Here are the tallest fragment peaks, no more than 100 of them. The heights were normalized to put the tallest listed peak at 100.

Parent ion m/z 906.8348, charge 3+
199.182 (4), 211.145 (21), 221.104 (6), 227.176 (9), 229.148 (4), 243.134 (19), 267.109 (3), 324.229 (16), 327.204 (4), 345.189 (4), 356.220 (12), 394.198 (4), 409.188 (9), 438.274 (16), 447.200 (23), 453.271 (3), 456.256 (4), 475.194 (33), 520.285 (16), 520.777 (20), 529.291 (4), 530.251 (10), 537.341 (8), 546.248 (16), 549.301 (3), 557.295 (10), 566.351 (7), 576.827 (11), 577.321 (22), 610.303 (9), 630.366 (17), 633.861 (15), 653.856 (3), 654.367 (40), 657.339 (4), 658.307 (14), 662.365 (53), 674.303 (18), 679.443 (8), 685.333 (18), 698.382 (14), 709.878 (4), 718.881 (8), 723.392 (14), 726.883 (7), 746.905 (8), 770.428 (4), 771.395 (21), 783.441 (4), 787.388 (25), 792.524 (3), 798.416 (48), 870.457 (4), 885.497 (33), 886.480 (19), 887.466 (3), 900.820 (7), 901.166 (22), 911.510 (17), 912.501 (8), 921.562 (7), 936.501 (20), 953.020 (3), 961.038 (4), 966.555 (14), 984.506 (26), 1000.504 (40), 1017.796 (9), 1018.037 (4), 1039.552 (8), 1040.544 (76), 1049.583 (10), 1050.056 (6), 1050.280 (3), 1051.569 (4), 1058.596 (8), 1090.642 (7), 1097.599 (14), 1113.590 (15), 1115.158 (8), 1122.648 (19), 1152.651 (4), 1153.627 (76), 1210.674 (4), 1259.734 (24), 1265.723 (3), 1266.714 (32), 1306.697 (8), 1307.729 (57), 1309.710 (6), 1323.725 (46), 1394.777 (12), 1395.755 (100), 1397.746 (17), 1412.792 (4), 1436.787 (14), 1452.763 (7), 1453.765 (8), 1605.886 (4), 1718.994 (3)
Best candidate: (pyro)-QPEHPLILELLEPLLNVIQHSM(ox)R, 90%
Modifications: cyclisation to pyroglutamate on the N-terminus and oxidation on M22; Matched intensity: 73%; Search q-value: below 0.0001; Neutral mass: 2717.483 Da; Order not fixed by the main ion series: Q1-H4, P5-L6, N16-V17, S21-R23
Peak labels:
199.182  internal LI-CO
211.145  internal PL
227.176  internal LI
243.134  internal LE
267.109  internal EH
324.229  internal PLI
327.204  internal LNV
345.189  y3-CH4SO
356.220  internal ILE
394.198  y6^2
409.188  y3
438.274  internal PLLN
447.200  a4
453.271  internal LLEP
456.256  b8^2
475.194  b4
520.777  b9^2
537.341  internal PLLNV
546.248  y4
557.295  y9^2
577.321  b10^2
610.303  y5-CH4SO
630.366  y11-CH4SO^2
633.861  b11^2
653.856  y11-NH3^2
657.339  a6
662.365  y11^2
674.303  y5
679.443  internal PLILEL
685.333  b6
698.382  b12^2
723.392  y6-CH4SO
726.883  y12^2
746.905  b13^2
770.428  a7
783.441  y13^2
787.388  y6
798.416  b7
885.497  p-CH4SO^3
900.820  p-H2O^3
901.166  p-NH3^3
911.510  b8
936.501  y8-CH4SO
961.038  y16^2
966.555  b17^2
1000.504  y8
1040.544  b9
1049.583  y9-CH4SO
1090.642  y19-CH4SO^2
1113.590  y9
1122.648  y19^2
1153.627  b10
1259.734  y11-CH4SO
1266.714  b11
1306.697  y11-NH3
1323.725  y11
1395.755  b12
1452.763  y12
1453.765  y12 iso1
1605.886  b14
1718.994  b15

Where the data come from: Sample: Mus musculus. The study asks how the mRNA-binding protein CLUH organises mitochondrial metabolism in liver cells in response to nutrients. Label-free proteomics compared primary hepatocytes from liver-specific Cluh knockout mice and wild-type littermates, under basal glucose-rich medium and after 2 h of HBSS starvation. Sample details: material: primary hepatocytes; genotype: liver-specific Cluh knockout. The protease here was trypsin. Fragmentation: HCD; instrument: Q Exactive.